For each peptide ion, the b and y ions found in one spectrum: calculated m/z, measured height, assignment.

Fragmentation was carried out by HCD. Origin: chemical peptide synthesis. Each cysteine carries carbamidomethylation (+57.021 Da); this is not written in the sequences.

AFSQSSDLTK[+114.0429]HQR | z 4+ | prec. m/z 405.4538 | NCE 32
175.119	70	y1
219.113	39	b2
220.622	12	y3++
303.178	59	y2
392.215	59	y5++
440.236	100	y3
448.757	62	y6++
506.270	50	y7++
549.786	28	y8++
593.302	60	y9++
682.374	51	y4
783.422	63	y5
896.506	17	y6
1011.533	14	y7

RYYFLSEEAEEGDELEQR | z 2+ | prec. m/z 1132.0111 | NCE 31
175.119	28	y1
303.178	68	y2
320.172	3	b2
432.220	2	y3
483.235	6	b3
545.304	28	y4
630.303	2	b4
674.347	100	y5
743.388	12	b5
846.395	30	y7
959.462	19	b7
975.438	18	y8
1088.505	28	b8
1104.480	3	y9
1159.542	8	b9
1175.517	22	y10
1288.584	20	b10
1304.560	16	y11
1417.627	20	b11
1520.635	10	y13
1589.675	46	b13
1718.718	9	b14
1943.850	2	y16
1960.845	12	b16

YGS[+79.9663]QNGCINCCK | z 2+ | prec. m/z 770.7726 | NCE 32
147.113	15	y1
221.092	15	b2
307.143	60	y2
388.090	7	b3
467.174	60	y3
581.217	99	y4
694.301	40	y5
854.332	29	y6
911.353	100	y7
1025.396	61	y8

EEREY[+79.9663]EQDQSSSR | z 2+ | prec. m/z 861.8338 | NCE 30
175.119	12	y1
262.151	7	y2
349.183	9	y3
415.194	12	b3
436.215	21	y4
544.236	3	b4
564.274	100	y5
679.301	13	y6
732.791	57	y11++
797.312	34	y12++
807.359	18	y7
916.308	9	b6
936.402	11	y8
1044.367	4	b7
1159.394	43	b8
1179.431	9	y9
1287.453	4	b9
1308.474	9	y10

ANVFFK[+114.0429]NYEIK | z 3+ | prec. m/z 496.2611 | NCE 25
147.113	17	y1
186.087	74	b2
260.197	24	y2
276.655	2	y4++
285.156	23	b3
333.676	2	y5++
389.239	10	y3
411.219	2	b6++
432.224	6	b4
454.745	23	y6++
528.280	84	y7++
552.303	21	y4
579.293	4	b5
601.814	100	y8++
651.348	61	y9++
666.346	47	y5
708.370	18	y10++
821.430	1	b6
908.484	20	y6
1055.552	19	y7
1202.620	6	y8

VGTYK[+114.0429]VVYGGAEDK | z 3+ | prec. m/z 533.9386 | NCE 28
147.113	4	y1
157.097	13	b2
258.145	3	b3
262.140	7	y2
332.177	2	b5++
370.167	10	y7++
381.711	6	b6++
391.182	5	y3
419.701	2	y8++
431.245	2	b7++
462.219	3	y4
519.241	14	y5
576.262	65	y6
590.304	5	y10++
663.346	16	b5
671.836	3	y11++
722.359	5	y12++
739.326	100	y7
750.870	5	y13++
762.414	47	b6
838.394	19	y8
861.483	19	b7
937.463	7	y9

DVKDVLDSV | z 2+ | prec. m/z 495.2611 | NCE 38
118.086	88	y1
205.118	93	y2
215.103	38	b2
320.145	3	y3
343.198	46	b3
458.225	100	b4
557.293	72	b5
670.377	21	b6
775.420	9	y7
785.404	13	b7

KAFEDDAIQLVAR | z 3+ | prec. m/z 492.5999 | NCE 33
173.116	2	y3++
175.119	22	y1
200.139	2	b2
229.658	2	y4++
246.156	23	y2
293.687	2	y5++
345.224	50	y3
347.208	3	b3
350.229	2	y6++
353.656	2	b6++
389.174	1	b7++
458.309	80	y4
476.250	5	b4
586.367	100	y5
591.277	8	b5
699.451	7	y6
706.304	23	b6
777.341	66	b7
890.425	14	b8
1018.484	4	b9

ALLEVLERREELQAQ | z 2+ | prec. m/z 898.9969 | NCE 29
147.076	20	y1
185.128	24	b2
218.114	24	y2
298.213	17	b3
346.172	11	y3
427.255	29	b4
459.256	7	y4
515.275	100	y8++
526.324	22	b5
540.830	6	b9++
588.299	3	y5
605.351	47	b10++
636.339	6	y10++
639.408	13	b6
669.872	88	b11++
685.873	83	y11++
726.414	19	b12++
750.394	5	y12++
768.450	18	b7
790.444	42	b13++
806.936	8	y13++
825.962	57	b14++
863.478	7	y14++
873.442	16	y7
924.551	10	b8
1029.544	35	y8
1080.652	6	b9